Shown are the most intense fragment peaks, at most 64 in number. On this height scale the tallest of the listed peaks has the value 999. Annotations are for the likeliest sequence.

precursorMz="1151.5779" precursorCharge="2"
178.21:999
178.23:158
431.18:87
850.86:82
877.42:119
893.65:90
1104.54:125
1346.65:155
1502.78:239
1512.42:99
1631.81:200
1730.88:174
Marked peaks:
1502.78	y(12)
1631.81	y(13)
1730.88	y(14)
1104.54	y(9)
877.42	y(7)
Leading candidate: NLQSEVEGVK(gg)NIMTQNVER
Estimated confidence: 90%
Mods: a diglycine remnant of ubiquitin on K10
Share of listed intensity explained: 34%
Cleavages seen: 5 of 18
From protein: Vesicle-associated membrane protein 8 (VAMP8, Q9BV40)
Protein positions: 15-33
Species: Homo sapiens
Order not shown by the fragments: N1-E5, G8-K10, N11-I12, M13-R19

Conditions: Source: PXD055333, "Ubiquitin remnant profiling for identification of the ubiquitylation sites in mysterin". Sampled organism(s): Homo sapiens. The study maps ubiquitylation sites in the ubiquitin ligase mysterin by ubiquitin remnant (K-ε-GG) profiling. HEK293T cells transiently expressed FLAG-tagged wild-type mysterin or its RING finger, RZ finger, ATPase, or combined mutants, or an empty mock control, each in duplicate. The digest was prepared with trypsin. Setup: Orbitrap Fusion Lumos, HCD.